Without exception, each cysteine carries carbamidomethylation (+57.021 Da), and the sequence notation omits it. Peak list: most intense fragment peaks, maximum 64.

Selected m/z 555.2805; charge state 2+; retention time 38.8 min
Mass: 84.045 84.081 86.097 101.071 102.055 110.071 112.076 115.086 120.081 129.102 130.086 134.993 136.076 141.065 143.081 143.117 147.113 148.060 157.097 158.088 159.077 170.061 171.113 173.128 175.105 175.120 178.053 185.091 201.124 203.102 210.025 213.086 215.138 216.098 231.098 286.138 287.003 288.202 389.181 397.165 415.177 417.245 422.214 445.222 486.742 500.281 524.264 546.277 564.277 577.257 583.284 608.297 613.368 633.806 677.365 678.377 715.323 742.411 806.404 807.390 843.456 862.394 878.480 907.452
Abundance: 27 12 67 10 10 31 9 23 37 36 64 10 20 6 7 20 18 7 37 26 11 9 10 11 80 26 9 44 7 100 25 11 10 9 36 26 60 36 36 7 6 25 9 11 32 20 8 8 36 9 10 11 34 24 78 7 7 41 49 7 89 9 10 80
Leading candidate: TTTELM[+15.9949]ELR (prob. 99%)
Modified residues: oxidation on M6 | Chemical formula: C45H80N12O18S | Bonds covered: 7 of 8 | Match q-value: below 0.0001 | Protein match: Vitamin B12-dependent ribonucleotide reductase (RAM_12180, A0A9R0NUM4) | Protein positions: 893-901 | Protein's organism: Amycolatopsis mediterranei | Observed mass: 1108.546 Da | Residues the ladder does not order: none
Marked peaks: 84.045 -> imm(E-H2O); 86.097 -> imm(L/I); 102.055 -> imm(E); 175.105 -> a2; 175.120 -> y1; 185.091 -> b2-H2O; 203.102 -> b2; 213.086 -> TE-H2O internal; 231.098 -> TE internal; 286.138 -> b3-H2O; 288.202 -> y2; 415.177 -> b4-H2O; 417.245 -> y3; 445.222 -> y7-H2O++; 500.281 -> y4-CH4SO; 546.277 -> b5; 564.277 -> y4; 613.368 -> y5-CH4SO; 677.365 -> y5; 742.411 -> y6-CH4SO; 806.404 -> y6; 843.456 -> y7-CH4SO; 907.452 -> y7

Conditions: The sample was sourced from Amycolatopsis mediterranei S699. The sample: material: cells. The enzyme used for digestion was trypsin. Mass spectrometer used: Q Exactive.